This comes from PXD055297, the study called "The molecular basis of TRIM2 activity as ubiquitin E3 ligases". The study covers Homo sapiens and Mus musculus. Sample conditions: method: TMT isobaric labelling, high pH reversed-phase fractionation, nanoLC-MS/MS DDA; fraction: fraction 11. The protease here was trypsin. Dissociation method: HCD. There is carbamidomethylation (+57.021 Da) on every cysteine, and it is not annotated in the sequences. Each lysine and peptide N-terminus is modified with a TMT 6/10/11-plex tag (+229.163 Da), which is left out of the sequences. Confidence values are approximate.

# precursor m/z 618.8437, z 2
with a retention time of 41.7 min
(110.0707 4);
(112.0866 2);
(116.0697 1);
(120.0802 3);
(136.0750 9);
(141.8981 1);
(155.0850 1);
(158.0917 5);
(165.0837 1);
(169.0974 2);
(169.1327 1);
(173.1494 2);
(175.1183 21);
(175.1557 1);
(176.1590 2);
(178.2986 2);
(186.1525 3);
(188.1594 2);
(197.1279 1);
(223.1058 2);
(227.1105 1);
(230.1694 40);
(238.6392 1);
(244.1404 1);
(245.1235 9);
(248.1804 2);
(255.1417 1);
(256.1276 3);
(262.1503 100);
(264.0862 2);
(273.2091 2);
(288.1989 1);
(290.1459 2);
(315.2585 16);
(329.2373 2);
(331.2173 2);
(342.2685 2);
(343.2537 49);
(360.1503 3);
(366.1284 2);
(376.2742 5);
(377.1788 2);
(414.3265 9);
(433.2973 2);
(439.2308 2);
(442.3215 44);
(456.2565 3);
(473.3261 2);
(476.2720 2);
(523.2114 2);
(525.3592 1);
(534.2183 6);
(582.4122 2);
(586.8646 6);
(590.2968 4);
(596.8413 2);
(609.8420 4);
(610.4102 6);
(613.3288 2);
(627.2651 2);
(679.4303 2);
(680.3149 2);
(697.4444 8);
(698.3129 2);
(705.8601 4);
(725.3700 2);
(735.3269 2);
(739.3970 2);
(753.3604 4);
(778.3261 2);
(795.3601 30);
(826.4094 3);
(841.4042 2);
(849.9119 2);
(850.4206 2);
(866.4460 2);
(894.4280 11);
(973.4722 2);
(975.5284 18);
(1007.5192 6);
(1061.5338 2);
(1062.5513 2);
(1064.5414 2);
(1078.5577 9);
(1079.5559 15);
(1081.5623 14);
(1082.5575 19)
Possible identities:
1. LVPASYDSR 99%
Modifications: only the fixed ones; Calculated mass: 1235.6713 Da; Share of listed intensity explained: 71%; Cleavages seen: 8 of 8
Peak annotations:
- y2, 262.1503
- b1, 343.2537
- b2, 442.3215
- tag ion, 230.1694
- y7, 795.3601
- y1, 175.1183
- b7, 975.5284
- a1, 315.2585
- y8, 894.4280
- immonium Y, 136.0750
- a2, 414.3265
- y2-NH3, 245.1235
- b5, 697.4444
- b4, 610.4102
- internal-PASYD, 534.2183
- y1-NH3, 158.0917
- precursor-H2O++, 609.8420
- y3-NH3, 360.1503
- internal-PAS, 256.1276
- internal-SYD, 366.1284
- y5, 627.2651
- internal-PA, 169.0974
- y6, 698.3129
- b5-H2O, 679.4303
- a4, 582.4122
- immonium R-NH3, 112.0866
- y3, 377.1788
- b8, 1062.5513
- y4-NH3, 523.2114
- y7-NH3, 778.3261
- internal-VP-CO, 169.1327
- internal-VP, 197.1279
- y2-H2O, 244.1404